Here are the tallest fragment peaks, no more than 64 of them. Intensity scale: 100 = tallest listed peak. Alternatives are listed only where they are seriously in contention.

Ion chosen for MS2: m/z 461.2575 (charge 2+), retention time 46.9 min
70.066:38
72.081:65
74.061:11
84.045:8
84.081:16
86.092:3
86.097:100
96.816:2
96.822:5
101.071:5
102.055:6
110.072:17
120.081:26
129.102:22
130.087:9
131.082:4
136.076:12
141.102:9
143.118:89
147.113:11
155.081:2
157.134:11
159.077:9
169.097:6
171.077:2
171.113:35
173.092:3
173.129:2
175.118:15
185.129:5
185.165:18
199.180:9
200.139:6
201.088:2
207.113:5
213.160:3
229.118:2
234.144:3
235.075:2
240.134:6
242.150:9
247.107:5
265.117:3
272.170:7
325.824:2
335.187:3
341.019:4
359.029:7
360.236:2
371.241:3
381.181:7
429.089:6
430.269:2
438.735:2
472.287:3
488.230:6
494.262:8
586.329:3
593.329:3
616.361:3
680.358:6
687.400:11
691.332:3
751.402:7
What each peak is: y1 +K = 147.113, y2 +S = 234.144, y3 +M(ox) = 381.181, y4 +L = 494.262, y5 +V = 593.329, y6 +S = 680.358, y7 +A = 751.402, b2 +AV = 171.113, b3 +A = 242.150, y1-H2O = 129.102, y1-NH3 = 130.087, y4-CH4SO = 430.269, y7-CH4SO = 687.400, a2 = 143.118, internal AS-CO = 131.082, internal AS = 159.077, internal VL-CO = 185.165, internal VL = 213.160, internal M(ox)S = 235.075, imm V = 72.081, imm K-NH3 = 84.081, imm L/I = 86.097
ID: AVASVLM(ox)SK
Certainty: 0.99
Competing matches: none found
Elemental formula: C39H72N10O13S | Calculated mass: 920.5001 Da | Intensity explained: 61% | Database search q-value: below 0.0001 | Taxon: Escherichia coli | Measured neutral mass: 920.500 Da | Order taken from the database: A1-V2

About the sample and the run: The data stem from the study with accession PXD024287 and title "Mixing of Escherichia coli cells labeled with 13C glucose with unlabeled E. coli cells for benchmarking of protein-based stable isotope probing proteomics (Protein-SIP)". The origin of the sample is Escherichia coli. Benchmark for protein-based stable isotope probing (Protein-SIP) algorithms. Escherichia coli was grown to near-complete labeling on M9 glucose in which 1% or 10% of the glucose was single-carbon (13C2) or fully labeled (13C1-6) 13C glucose, in triplicate cultures. Labeled cells were then mixed with unlabeled cells at fixed ratios (50% to 99% unlabeled) to test quantification of partial labeling. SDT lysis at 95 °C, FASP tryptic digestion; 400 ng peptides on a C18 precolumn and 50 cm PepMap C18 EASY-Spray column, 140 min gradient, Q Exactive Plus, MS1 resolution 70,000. The sample: strain: K-12; material: cell pellet; medium: M9 minimal medium with glucose. The protease used was trypsin. Measured on Q Exactive Plus (HCD).